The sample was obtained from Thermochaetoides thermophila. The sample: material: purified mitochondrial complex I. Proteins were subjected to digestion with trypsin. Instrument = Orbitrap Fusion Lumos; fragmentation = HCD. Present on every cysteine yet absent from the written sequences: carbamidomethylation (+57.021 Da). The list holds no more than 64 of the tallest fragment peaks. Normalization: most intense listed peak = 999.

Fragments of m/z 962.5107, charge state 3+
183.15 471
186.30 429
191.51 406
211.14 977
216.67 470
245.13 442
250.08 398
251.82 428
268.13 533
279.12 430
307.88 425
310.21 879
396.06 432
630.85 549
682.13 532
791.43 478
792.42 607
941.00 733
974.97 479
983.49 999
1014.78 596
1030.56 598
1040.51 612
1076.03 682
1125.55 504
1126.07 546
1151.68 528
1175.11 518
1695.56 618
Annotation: {"y17^2+": 983.49, "y18^2+ +N": 1040.51, "y19^2+ +A": 1076.03, "y20^2+ +V": 1125.55, "y21^2+ +V": 1175.11, "y17-NH3^2+": 974.97, "internal PLV": 310.21}
Leading candidate: VGAPLVVVANPTLMDNHQLELAEDLAR, probability 60%